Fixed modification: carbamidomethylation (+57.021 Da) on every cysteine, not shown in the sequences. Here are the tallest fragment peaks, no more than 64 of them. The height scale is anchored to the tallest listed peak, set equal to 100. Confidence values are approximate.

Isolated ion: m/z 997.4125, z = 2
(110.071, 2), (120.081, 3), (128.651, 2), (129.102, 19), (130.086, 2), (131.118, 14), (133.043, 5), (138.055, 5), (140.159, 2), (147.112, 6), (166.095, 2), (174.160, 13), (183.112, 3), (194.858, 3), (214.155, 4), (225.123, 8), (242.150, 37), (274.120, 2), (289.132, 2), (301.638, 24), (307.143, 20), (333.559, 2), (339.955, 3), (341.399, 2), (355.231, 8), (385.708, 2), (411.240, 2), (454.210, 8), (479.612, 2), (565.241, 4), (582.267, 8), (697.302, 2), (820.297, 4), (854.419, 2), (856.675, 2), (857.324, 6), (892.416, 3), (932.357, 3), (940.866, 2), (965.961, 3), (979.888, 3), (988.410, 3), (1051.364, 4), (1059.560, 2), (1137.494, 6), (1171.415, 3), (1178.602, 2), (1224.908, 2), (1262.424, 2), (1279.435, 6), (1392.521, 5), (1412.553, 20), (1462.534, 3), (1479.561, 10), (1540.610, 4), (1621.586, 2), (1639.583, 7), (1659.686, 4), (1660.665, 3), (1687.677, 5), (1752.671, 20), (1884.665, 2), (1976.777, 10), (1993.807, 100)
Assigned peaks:
- y(1)+, 147.112
- y(2)+, 307.143
- y(3)+, 454.210
- y(4)+, 582.267
- y(5)+, 697.302
- y(6)+, 857.324
- y(8)+, 1051.364
- y(10)+, 1279.435
- y(11)+, 1392.521
- y(12)+, 1479.561
- y(13)+, 1639.583
- y(13)++, 820.297
- y(14)+, 1752.671
- y(15)++, 940.866
- b(2)+, 242.150
- b(3)+, 355.231
- b(10)+, 1137.494
- b(12)+, 1412.553
- b(13)+, 1540.610
- b(14)+, 1687.677
- y(1)-H2O+, 129.102
- y(1)-NH3+, 130.086
- y(2)-H2O+, 289.132
- y(4)-NH3+, 565.241
- y(10)-NH3+, 1262.424
- y(12)-NH3+, 1462.534
- y(13)-H2O+, 1621.586
- y(15)-NH3++, 932.357
- b(2)-NH3+, 225.123
- a(2)+, 214.155
- a(14)+, 1659.686
- precursor-H2O++, 988.410
- precursor+, 1993.807
- int. LC, 274.120
- imm. F, 120.081
- imm. C(cam), 133.043
ID: LQLCSLNNGDCDQFCK + a sodium ion in place of a proton (+21.982 Da) (site open) (confidence 90%)
Source protein: coagulation factor Xa (f10.L, Q6PAG2)
Precursor neutral mass: 1992.810 Da

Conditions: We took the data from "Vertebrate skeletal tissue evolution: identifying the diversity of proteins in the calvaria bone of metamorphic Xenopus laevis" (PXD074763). Taxonomy: Xenopus laevis. Recorded for this sample: material: calvaria bone (frontoparietal); time: stage NF60 (metamorphic tadpole). Protease used: trypsin. The mass spectrometer was Q Exactive HF-X. Peaks come from MaxQuant's processed lists, in which most multiply charged fragments are given as 1+.